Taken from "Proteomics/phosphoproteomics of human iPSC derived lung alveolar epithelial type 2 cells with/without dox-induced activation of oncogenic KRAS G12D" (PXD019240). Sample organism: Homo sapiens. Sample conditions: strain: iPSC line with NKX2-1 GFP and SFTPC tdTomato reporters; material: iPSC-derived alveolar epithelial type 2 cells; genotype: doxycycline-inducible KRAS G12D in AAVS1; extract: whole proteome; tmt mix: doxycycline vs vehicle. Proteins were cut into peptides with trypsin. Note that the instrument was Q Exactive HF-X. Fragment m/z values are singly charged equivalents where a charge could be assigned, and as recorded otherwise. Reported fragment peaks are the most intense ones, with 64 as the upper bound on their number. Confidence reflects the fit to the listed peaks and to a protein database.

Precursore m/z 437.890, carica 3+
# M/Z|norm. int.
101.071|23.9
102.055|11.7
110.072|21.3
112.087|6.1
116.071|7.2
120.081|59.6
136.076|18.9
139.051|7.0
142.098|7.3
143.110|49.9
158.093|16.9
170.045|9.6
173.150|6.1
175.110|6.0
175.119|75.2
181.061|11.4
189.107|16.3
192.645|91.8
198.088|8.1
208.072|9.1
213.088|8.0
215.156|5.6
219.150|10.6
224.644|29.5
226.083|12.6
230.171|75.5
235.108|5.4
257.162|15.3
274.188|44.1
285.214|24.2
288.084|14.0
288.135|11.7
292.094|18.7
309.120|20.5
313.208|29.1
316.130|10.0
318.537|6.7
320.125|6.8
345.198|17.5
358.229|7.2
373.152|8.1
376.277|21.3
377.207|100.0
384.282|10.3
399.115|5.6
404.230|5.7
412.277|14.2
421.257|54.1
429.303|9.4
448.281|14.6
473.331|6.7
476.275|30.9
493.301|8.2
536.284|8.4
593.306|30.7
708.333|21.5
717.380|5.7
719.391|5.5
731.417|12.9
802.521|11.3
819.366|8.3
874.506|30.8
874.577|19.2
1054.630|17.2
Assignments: 175.119 y1 | 274.188 y2 | 421.257 y3 | 536.284 y4 | 593.306 y5 | 708.333 y6 | 377.207 b1 | 476.275 b2 | 158.093 y1-NH3 | 257.162 y2-NH3 | 404.230 y3-NH3 | 819.366 y7-NH3 | 412.277 b2-CH4SO | 448.281 a2 | 288.084 internal DGD | 320.125 internal GDF | 101.071 immonium Q | 112.087 immonium R-NH3 | 120.081 immonium F | 230.171 intact tag
What it could be:
#1 [+229.1629]-M[+15.9949]VQDGDFVR, confident
PTMs: a TMT 6/10/11-plex tag on the N-terminus and oxidation on M1
Elemental formula: C53[13C]4H91N14[15N]O18S
Theoretical neutral mass: 1310.6492 Da
Protein's organism: Homo sapiens
Observed mass: 1310.648 Da
Residues the ladder does not order: none